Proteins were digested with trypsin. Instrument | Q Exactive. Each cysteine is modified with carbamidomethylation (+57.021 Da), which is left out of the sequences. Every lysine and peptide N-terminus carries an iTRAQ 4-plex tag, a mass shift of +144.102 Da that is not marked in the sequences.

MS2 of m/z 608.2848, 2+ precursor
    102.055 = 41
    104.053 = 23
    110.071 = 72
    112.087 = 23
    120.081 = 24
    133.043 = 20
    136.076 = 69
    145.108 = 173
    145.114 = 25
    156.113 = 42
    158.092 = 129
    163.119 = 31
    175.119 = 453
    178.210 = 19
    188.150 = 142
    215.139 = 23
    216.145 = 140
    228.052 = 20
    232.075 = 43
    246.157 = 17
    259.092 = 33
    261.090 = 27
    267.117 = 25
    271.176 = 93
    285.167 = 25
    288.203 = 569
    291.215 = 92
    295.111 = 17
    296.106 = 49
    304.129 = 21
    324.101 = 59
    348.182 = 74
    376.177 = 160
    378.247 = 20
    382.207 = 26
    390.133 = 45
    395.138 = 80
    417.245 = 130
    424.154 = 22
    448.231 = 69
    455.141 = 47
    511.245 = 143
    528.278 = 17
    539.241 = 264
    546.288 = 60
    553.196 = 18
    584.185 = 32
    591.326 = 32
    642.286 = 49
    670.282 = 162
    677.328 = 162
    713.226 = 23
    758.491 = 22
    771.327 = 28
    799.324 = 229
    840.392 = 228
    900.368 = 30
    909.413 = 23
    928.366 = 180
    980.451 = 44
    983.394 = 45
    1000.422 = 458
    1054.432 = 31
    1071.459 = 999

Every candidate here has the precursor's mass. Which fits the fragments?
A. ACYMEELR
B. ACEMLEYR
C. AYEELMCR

Option: A; peptide: ACYMEELR. Compare the matched b and y ions: 13 for A, 5 for B and 3 for C.

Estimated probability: 99%
Assigned peaks:
102.055,E immonium
104.053,M immonium
112.087,R-17 immonium
133.043,C(cam) immonium
136.076,Y immonium
145.108,intact tag
158.092,y1-17
175.119,y1
188.150,a1
216.145,b1
259.092,internal-EE
261.090,internal-ME
267.117,internal-YM-28
271.176,y2-17
288.203,y2
295.111,internal-YM
296.106,internal-CY-28
324.101,internal-CY
348.182,a2
376.177,b2
390.133,internal-MEE
417.245,y3
424.154,internal-YME
455.141,internal-CYM
511.245,a3
528.278,y4-18
539.241,b3
546.288,y4
553.196,internal-YMEE
584.185,internal-CYME
642.286,a4
670.282,b4
677.328,y5
771.327,a5
799.324,b5
840.392,y6
900.368,a6
928.366,b6
983.394,y7-17
1000.422,y7